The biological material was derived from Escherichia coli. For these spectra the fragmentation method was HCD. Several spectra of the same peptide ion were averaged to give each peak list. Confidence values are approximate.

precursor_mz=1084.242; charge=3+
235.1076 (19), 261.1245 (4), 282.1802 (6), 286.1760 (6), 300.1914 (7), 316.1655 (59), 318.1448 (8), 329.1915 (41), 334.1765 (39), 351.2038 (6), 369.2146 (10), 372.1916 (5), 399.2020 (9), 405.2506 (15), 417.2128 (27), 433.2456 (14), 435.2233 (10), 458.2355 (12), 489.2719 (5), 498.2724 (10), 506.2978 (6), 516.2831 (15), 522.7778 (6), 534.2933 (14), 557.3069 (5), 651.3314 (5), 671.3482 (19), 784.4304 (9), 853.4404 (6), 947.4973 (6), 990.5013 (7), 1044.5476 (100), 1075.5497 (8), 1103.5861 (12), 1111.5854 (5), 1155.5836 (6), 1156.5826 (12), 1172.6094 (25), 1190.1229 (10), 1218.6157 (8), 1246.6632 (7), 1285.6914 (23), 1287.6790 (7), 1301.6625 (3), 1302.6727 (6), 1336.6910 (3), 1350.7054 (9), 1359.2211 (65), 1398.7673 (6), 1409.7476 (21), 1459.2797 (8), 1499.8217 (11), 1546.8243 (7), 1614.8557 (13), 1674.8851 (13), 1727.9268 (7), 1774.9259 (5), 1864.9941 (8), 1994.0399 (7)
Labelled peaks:
235.1076: b2
261.1245: internal PY
282.1802: internal VVT-H2O
286.1760: internal SVV
300.1914: internal VVT
316.1655: b3-H2O
329.1915: y3
334.1765: b3
405.2506: a4
433.2456: b4
458.2355: y4
506.2978: a5
516.2831: b5-H2O
522.7778: y9 2+
534.2933: b5
557.3069: y5
671.3482: y6
784.4304: y7
947.4973: y8
1044.5476: y9
1155.5836: y10-NH3
1172.6094: y10
1190.1229: y22 2+
1246.6632: y23 2+
1285.6914: y11
1350.7054: y25-NH3 2+
1359.2211: y25 2+
1398.7673: y12
1409.7476: y26 2+
1459.2797: y27 2+
1499.8217: y13
1614.8557: y14
1727.9268: y15
1864.9941: y16
1994.0399: y17
Best hit: FSVVTPQISAAGVEHLDTILQPYINVEPGR
Assignment confidence: 0.99
Modified residues: none
Elemental formula: C147H232N38O45
Monoisotopic mass: 3249.7034 Da
Intensity explained: 76%
Cleavages seen: 21 of 29
Protein: Lipophilic envelope-spanning tunnel protein B (letB, P76272)
Protein's organism: Escherichia coli